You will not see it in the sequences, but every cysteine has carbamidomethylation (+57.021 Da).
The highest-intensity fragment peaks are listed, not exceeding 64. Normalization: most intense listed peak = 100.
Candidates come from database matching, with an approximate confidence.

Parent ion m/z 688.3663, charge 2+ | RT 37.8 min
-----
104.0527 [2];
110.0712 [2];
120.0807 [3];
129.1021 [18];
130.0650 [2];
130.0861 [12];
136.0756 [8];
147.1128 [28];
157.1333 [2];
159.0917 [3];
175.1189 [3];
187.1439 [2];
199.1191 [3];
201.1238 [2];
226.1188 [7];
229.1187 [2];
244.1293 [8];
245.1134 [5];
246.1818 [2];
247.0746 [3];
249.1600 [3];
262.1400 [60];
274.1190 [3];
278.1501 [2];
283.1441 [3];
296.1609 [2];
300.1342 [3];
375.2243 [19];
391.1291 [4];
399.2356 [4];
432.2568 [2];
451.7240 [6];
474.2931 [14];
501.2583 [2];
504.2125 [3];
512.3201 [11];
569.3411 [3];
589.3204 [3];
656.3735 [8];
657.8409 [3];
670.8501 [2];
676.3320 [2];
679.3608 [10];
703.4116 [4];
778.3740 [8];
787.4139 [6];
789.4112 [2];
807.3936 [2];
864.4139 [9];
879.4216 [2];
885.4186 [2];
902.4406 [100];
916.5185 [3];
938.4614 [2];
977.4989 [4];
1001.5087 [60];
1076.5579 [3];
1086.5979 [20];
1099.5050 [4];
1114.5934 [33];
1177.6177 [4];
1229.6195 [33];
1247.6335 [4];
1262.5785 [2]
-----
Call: [+42.0106]-RTVIGSMDVIDK
Confidence in the match: 75%
Assigned peaks: y1 at 147.1128 | y2 at 262.1400 | y3 at 375.2243 | y4 at 474.2931 | y5 at 589.3204 | y7 at 807.3936 | y8 at 864.4139 | y9 at 977.4989 | y10 at 1076.5579 | y11 at 1177.6177 | b1 at 199.1191 | b3 at 399.2356 | b4 at 512.3201 | b5 at 569.3411 | b6 at 656.3735 | b7 at 787.4139 | b8 at 902.4406 | b8(2+) at 451.7240 | b9 at 1001.5087 | b9(2+) at 501.2583 | b10 at 1114.5934 | b11 at 1229.6195 | y1-H2O at 129.1021 | y1-NH3 at 130.0861 | y2-H2O at 244.1293 | y2-NH3 at 245.1134 | b2-NH3 at 283.1441 | b8-NH3 at 885.4186 | a10 at 1086.5979 | p-H2O(2+) at 679.3608 | int TV at 201.1238 | int ID at 229.1187 | int MD at 247.0746 | int GSMD at 391.1291 | Imm-M at 104.0527

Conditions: Sample species: Prevotella intermedia ATCC 25611 = DSM 20706. Experimental condition: strain: ATCC 25611. Protein digestion was performed with trypsin. Source instrument: Orbitrap Fusion Lumos.